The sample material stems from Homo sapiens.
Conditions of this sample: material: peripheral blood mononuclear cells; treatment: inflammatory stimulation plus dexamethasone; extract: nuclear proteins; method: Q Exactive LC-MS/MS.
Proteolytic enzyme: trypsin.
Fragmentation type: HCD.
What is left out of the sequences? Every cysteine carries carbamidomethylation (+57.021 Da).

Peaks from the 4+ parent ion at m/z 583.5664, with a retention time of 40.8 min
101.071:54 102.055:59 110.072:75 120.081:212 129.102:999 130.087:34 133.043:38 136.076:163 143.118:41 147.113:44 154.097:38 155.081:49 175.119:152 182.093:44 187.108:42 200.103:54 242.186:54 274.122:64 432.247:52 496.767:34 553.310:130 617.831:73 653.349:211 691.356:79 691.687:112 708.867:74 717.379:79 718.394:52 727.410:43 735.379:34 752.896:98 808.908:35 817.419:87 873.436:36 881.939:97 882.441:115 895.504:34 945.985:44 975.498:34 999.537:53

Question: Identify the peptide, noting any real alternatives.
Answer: {"LKQAKEEAQAEIEQYRLQR": 0.99}

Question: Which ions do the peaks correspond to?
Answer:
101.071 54 Imm-Q
102.055 59 Imm-E
110.072 75 unknown
120.081 212 unknown
129.102 999 unknown
130.087 34 unknown
133.043 38 unknown
136.076 163 Imm-Y
143.118 41 unknown
147.113 44 unknown
154.097 38 unknown
155.081 49 unknown
175.119 152 y1
182.093 44 unknown
187.108 42 unknown
200.103 54 unknown
242.186 54 b2
274.122 64 unknown
432.247 52 y6^2
496.767 34 y7^2
553.310 130 y8^2
617.831 73 y9^2
653.349 211 y10^2
691.356 79 unknown
691.687 112 unknown
708.867 74 y11-17^2
717.379 79 y11^2
718.394 52 y5-17
727.410 43 unknown
735.379 34 unknown
752.896 98 y12^2
808.908 35 y13-17^2
817.419 87 y13^2
873.436 36 unknown
881.939 97 y14^2
882.441 115 y14^2+i
895.504 34 unknown
945.985 44 y15^2
975.498 34 y7-17
999.537 53 unknown

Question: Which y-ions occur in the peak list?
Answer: y1, y6, y7, y8, y9, y10, y11, y12, y13, y14 and y15.

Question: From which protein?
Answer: V-type proton ATPase subunit G 1 (ATP6V1G1, O75348), residues 33 to 51.

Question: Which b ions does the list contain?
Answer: b2.

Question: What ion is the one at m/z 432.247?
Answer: m/z: 432.247 | Ion: y6^2 | Description: the last 6 residues (QYRLQR), charge 2+